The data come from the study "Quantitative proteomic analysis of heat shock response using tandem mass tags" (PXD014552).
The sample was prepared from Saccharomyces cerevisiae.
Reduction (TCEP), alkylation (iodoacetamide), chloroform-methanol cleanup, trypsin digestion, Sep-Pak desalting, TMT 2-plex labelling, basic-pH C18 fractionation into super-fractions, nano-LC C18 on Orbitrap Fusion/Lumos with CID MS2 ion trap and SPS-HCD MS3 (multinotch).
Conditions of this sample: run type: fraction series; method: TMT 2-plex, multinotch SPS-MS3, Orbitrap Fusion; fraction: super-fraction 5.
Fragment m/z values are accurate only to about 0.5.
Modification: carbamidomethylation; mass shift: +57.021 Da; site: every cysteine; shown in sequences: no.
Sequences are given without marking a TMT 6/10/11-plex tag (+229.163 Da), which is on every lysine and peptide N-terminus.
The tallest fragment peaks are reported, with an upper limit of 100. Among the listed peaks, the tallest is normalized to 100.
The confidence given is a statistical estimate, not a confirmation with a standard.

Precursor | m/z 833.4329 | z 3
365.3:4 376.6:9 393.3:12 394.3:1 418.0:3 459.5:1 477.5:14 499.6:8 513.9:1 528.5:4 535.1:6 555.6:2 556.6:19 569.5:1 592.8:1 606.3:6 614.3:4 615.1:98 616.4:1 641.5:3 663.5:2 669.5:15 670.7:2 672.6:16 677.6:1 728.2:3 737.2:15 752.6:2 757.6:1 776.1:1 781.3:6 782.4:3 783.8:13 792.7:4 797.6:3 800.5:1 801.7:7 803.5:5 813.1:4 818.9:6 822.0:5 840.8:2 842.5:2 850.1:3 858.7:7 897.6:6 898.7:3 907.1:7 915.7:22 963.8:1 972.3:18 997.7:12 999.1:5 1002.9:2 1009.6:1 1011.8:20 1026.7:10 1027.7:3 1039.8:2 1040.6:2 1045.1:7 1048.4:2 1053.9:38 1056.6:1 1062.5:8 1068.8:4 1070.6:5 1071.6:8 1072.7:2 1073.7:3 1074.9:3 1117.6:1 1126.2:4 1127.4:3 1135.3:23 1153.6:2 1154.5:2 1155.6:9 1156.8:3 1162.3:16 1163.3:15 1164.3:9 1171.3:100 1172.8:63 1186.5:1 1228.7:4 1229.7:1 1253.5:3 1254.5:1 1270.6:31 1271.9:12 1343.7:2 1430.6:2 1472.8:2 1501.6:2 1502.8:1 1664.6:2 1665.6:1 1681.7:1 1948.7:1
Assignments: 615.1 -> y6++, 1053.9 -> y13++, 1270.6 -> b8+, 915.7 -> y11++, 1011.8 -> b12++, 556.6 -> b2+, 972.3 -> y12++, 672.6 -> y7++, 737.2 -> y8++, 669.5 -> b3+, 477.5 -> y2+, 783.8 -> b4+, 997.7 -> y4+, 393.3 -> b1+, 1026.7 -> b6+, 1155.6 -> b7+, 376.6 -> y1+, 1062.5 -> b13++, 499.6 -> y4++, 801.7 -> y9++, 858.7 -> y10++, 897.6 -> b5+, 1228.7 -> y6+, 528.5 -> a2+, 365.3 -> a1+, 1068.8 -> y5+, 792.7 -> y9-H2O++, 641.5 -> a3+, 898.7 -> b5+ 13C, 418.0 -> y3++, 1027.7 -> b6+ 13C, 1501.6 -> b10+, 1343.7 -> y7+, 670.7 -> b3+ 13C, 394.3 -> b1+ 13C, 1502.8 -> b10+ 13C, 1229.7 -> y6+ 13C
Shortlist:
- YYINNEEDCAYKTK (99%)
PTMs: only the fixed ones | Chemical formula: C103[13C]12H175N22[15N]3O34S | Calculated mass: 2497.2768 Da | Matched intensity: 53% | Source protein: Tricalbin-1 (TCB1, Q12466) | Organism: Saccharomyces cerevisiae